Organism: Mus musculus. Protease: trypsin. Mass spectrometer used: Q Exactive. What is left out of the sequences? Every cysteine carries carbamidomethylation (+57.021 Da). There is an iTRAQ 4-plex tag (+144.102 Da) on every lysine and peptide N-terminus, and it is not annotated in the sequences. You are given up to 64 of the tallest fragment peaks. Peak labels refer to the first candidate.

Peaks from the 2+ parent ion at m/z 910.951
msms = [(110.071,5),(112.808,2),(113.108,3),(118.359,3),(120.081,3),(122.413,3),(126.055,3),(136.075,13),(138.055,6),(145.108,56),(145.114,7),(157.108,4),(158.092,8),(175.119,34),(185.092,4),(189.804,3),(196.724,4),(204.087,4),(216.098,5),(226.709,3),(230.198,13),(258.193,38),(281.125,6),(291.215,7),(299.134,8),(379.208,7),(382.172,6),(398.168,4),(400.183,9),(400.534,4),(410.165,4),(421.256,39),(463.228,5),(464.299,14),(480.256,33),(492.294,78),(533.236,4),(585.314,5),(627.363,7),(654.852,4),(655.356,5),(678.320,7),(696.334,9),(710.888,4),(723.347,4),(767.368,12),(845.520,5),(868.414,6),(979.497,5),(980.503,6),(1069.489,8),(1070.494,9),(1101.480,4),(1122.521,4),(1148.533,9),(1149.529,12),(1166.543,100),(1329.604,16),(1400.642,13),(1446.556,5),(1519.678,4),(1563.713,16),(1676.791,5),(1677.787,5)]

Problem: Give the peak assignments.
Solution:
175.119: y1 +R
379.208: y3 +GF
480.256: y4 +T
696.334: y6 +SE
767.368: y7 +A
868.414: y8 +T
1069.489: y10 +SN
1166.543: y11 +P
1329.604: y12 +Y
1400.642: y13 +A
1563.713: y14 +Y
258.193: b1 +I
421.256: b2 +Y
492.294: b3 +A
655.356: b4 +Y
157.108: y1-H2O
158.092: y1-NH3
463.228: y4-NH3
678.320: y6-H2O
1148.533: y11-H2O
230.198: a1
464.299: a3
627.363: a4
185.092: int(PS)
216.098: int(NT)
281.125: int(PSN-H2O)
299.134: int(PSN)
398.168: int(YAY)
400.183: int(PSNT)
120.081: F immonium
136.075: Y immonium
145.108: tag ion
1070.494: y10+i
1149.529: y11-H2O+i

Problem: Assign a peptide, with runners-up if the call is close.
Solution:
  IYAYPSNTASETGFR, probability 0.99

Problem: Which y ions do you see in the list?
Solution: y1, y3, y4, y6, y7, y8, y10, y11, y12, y13 and y14.

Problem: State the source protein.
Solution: Transmembrane protein 192 (Tmem192, Q9CXT7), residues 212 to 226.